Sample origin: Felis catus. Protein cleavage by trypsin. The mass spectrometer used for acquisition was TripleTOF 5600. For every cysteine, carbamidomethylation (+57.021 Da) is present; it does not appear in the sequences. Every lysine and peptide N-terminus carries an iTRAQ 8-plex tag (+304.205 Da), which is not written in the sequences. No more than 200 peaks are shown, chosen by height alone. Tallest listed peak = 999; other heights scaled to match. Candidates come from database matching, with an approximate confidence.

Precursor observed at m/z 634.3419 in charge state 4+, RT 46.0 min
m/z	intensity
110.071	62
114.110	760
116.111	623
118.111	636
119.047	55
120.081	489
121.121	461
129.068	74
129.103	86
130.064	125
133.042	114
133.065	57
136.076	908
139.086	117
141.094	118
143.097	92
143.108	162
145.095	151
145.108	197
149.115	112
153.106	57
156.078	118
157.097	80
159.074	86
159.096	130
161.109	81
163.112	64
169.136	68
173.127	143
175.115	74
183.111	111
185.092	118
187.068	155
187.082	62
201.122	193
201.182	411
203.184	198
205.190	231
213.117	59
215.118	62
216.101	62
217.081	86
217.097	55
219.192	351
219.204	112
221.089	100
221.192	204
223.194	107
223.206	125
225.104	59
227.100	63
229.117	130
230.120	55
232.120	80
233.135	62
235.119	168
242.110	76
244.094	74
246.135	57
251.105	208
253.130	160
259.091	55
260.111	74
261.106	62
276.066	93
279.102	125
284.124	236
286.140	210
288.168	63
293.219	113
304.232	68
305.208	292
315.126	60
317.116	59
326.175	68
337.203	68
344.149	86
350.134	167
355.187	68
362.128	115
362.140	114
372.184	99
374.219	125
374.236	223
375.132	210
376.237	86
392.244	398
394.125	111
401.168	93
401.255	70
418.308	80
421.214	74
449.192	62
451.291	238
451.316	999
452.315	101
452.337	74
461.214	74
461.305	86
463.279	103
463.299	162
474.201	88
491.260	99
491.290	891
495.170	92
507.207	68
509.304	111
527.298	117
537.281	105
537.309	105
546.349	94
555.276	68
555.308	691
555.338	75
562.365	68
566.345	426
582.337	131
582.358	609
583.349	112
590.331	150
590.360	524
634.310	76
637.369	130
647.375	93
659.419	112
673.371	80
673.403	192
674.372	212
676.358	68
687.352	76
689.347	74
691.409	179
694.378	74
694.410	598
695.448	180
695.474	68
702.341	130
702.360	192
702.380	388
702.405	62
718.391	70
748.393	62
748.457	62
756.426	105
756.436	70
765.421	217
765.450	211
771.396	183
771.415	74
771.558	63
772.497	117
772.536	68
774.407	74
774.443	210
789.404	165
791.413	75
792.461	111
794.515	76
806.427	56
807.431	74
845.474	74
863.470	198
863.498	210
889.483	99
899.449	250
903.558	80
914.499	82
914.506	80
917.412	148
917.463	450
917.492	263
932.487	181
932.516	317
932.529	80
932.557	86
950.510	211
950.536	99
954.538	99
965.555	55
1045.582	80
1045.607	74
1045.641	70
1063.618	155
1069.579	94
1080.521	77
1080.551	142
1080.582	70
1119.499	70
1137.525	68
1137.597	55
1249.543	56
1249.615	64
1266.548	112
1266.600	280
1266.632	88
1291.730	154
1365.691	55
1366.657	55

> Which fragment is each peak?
{"451.316": "y1 +K", "566.345": "y2 +D", "694.410": "y4 +GA", "765.450": "y5 +A", "965.555": "y7 +TV", "1080.582": "y8 +D", "491.290": "b1 +W", "590.360": "b2 +V", "691.409": "b3 +T", "792.461": "b4 +T", "863.498": "b5 +A", "950.536": "b6 +S", "1063.618": "b7 +L", "1291.730": "b9 +LD", "374.219": "y5-H2O++", "673.403": "b3-H2O", "774.443": "b4-H2O", "845.474": "b5-H2O", "932.516": "b6-H2O", "1045.607": "b7-H2O", "463.299": "a1", "562.365": "a2", "244.094": "internal-GAD", "394.125": "internal-DYD", "136.076": "Imm-Y", "159.096": "Imm-W", "114.110": "tag reporter", "116.111": "tag reporter", "118.111": "tag reporter", "121.121": "tag reporter", "452.315": "y1 isotope"}

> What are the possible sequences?
WVTTASLLDYDTVAGADK (0.99)

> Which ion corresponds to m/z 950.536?
Assignment for m/z 950.536: b6, i.e. the first 6 residues (WVTTAS), charge 1+.

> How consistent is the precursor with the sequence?
From the calculated m/z, 634.3454, an error of -5.5 ppm follows.

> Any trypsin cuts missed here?
None.

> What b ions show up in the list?
b1, b2, b3, b4, b5, b6, b7 and b9.